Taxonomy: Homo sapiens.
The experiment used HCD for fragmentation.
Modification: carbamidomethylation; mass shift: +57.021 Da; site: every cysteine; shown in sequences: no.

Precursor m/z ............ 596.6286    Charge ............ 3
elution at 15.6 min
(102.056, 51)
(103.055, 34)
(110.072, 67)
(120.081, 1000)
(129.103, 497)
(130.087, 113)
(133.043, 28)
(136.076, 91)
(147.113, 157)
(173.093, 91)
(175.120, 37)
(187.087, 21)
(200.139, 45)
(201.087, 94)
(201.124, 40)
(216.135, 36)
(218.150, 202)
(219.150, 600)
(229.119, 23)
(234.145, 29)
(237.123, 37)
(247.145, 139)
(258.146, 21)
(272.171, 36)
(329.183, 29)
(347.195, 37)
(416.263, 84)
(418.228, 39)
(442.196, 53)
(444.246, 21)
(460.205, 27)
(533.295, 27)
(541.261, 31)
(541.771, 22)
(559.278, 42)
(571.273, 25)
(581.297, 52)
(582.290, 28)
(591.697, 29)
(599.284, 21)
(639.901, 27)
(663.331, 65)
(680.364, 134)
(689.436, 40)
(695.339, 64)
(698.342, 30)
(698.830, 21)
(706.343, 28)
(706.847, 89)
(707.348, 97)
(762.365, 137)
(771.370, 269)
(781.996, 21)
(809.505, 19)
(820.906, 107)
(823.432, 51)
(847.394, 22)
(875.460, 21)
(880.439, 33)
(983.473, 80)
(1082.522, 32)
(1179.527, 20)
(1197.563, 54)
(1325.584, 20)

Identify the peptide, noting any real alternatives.
FVESKDVCKNYAEAK
Certainty: almost certain
Alternative assignments: none close

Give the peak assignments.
{"Imm-E": 102.056, "Imm-F": 120.081, "y1-18": 129.103, "y1-17": 130.087, "Imm-C(cam)": 133.043, "Imm-Y": 136.076, "y1": 147.113, "internal AE-28": 173.093, "y2-18": 200.139, "internal AE": 201.087, "y2-17": 201.124, "internal SK": 216.135, "y2": 218.150, "a2": 219.150, "internal VE": 229.119, "b2": 247.145, "y3-18": 329.183, "y3": 347.195, "y4": 418.228, "internal VESK": 444.246, "internal ESKD": 460.205, "y9^2": 541.771, "y5": 581.297, "y10^2": 599.284, "y11^2": 663.331, "y6": 695.339, "b6": 706.343, "y12^2": 706.847, "y12^2+i": 707.348, "y13-18^2": 762.365, "y13^2": 771.370, "y14^2": 820.906, "y7": 823.432, "y8": 983.473, "y10": 1197.563}

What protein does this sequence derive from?
Albumin (ALB, P02768), residues 333 to 347.